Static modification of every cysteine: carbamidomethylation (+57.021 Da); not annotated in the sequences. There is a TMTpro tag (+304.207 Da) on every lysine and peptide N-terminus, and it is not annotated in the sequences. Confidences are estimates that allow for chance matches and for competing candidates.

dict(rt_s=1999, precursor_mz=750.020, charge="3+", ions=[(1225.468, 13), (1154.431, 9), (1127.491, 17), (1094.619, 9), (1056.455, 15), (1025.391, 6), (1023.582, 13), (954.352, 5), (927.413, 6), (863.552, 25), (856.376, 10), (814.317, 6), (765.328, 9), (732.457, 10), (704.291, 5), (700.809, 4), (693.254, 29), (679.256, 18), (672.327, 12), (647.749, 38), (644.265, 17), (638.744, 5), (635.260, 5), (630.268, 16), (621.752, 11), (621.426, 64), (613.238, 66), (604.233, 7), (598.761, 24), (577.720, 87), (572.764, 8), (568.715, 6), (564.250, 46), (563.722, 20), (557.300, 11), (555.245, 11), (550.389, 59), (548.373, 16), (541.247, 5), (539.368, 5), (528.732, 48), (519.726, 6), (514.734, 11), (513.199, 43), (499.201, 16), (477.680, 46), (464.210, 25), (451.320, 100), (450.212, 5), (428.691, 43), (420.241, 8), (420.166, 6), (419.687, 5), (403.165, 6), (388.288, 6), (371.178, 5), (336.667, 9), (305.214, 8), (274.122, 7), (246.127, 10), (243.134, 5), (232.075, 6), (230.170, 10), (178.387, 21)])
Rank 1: DHDS[Phospho]DAEACLEAVK - 99%
Mods: phosphorylation on S4
Elemental formula: C78[13C]14H149N20[15N]4O36PS
Calculated mass: 2247.0376 Da
Taxon: Mus musculus
Observed mass: 2247.038 Da
Residues whose order the peaks leave open: L10-E11
Ions assigned:
- 451.320: y1 +K
- 550.389: y2 +V
- 621.426: y3 +A
- 863.552: y5 +LE
- 1023.582: y6 +C
- 1094.619: y7 +A
- 420.241: b1 +D
- 557.300: b2 +H
- 672.327: b3 +D
- 336.667: b3(2+)
- 420.166: b4(2+) +S[Phospho]
- 954.352: b5 +D
- 477.680: b5(2+)
- 1025.391: b6 +A
- 513.199: b6(2+)
- 1154.431: b7 +E
- 577.720: b7(2+)
- 1225.468: b8 +A
- 613.238: b8(2+)
- 693.254: b9(2+) +C
- 814.317: b11(2+) +LE
- 732.457: y4-H2O
- 371.178: b4-H3PO4(2+)
- 856.376: b5-H3PO4
- 428.691: b5-H3PO4(2+)
- 927.413: b6-H3PO4
- 464.210: b6-H3PO4(2+)
- 1056.455: b7-H3PO4
- 528.732: b7-H3PO4(2+)
- 568.715: b7-H2O(2+)
- 1127.491: b8-H3PO4
- 564.250: b8-H3PO4(2+)
- 604.233: b8-H2O(2+)
- 644.265: b9-H3PO4(2+)
- 700.809: b10-H3PO4(2+)
- 765.328: b11-H3PO4(2+)
- 232.075: internal AC
- 243.134: internal LE
- 246.127: internal CL-CO
- 274.122: internal CL
- 403.165: internal CLE
- 305.214: cleaved tag

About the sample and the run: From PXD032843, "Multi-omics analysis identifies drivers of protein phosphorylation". Sample origin: Mus musculus. Sample details: strain: Collaborative Cross strains (mixed in multiplex); material: kidney; treatment: fasted 6 hours; extract: Fe-NTA phosphopeptide enrichment; multiplexed samples: male and female mice of 58 Collaborative Cross strains plus pooled reference. Protease for the digest: trypsin. Fragmented by HCD.